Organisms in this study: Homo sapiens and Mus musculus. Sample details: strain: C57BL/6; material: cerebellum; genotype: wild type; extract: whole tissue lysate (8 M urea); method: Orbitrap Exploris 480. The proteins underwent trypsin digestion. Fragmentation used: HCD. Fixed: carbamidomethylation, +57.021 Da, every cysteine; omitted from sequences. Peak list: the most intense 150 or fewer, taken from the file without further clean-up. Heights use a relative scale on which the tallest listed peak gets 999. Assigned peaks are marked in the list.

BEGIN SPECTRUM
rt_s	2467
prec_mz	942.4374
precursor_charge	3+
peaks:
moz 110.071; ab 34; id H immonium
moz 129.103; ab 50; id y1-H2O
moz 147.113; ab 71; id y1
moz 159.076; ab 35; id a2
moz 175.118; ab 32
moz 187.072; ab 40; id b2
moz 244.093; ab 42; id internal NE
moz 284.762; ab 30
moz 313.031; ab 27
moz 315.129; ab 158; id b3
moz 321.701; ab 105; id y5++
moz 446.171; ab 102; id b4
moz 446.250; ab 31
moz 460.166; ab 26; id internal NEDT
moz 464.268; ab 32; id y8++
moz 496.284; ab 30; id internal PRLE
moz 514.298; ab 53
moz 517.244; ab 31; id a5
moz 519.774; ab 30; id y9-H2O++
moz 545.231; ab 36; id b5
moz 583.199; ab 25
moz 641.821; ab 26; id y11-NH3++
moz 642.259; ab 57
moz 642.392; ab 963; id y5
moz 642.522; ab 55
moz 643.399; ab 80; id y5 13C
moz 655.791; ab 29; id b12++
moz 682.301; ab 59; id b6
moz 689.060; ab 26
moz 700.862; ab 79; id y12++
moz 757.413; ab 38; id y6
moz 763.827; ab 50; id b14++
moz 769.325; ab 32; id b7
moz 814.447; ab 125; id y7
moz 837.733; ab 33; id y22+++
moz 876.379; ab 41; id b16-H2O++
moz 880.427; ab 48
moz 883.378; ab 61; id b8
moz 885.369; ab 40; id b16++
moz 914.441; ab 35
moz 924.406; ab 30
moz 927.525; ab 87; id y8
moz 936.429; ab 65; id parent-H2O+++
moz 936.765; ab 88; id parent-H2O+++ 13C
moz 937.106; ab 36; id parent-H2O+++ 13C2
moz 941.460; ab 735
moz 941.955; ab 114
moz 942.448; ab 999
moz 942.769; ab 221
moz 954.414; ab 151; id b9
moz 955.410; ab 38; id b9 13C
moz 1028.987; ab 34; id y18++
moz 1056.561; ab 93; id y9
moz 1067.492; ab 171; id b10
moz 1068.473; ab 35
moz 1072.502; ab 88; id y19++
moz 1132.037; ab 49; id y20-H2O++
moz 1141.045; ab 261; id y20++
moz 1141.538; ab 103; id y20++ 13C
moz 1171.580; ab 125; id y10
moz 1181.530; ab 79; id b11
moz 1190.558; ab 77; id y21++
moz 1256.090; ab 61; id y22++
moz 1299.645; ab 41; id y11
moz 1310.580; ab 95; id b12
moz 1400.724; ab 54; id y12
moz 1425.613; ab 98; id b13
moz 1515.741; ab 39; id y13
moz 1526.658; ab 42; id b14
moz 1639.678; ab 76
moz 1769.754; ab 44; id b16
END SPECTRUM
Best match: DAQMVHSNALNEDTQDELGDPRLEK
Estimated confidence: 0.99
Also possible: none close
Formula: C115H185N35O46S; Theoretical neutral mass: 2824.2934 Da; Explained intensity: 63%; Cleavages seen: 20 of 24; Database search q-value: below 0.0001; Protein match: Alpha-2-macroglobulin receptor-associated protein (Lrpap1, P55302); Protein positions: 132-156; Observed mass: 2824.290 Da; Residues the ladder does not order: D1-A2, P21-E24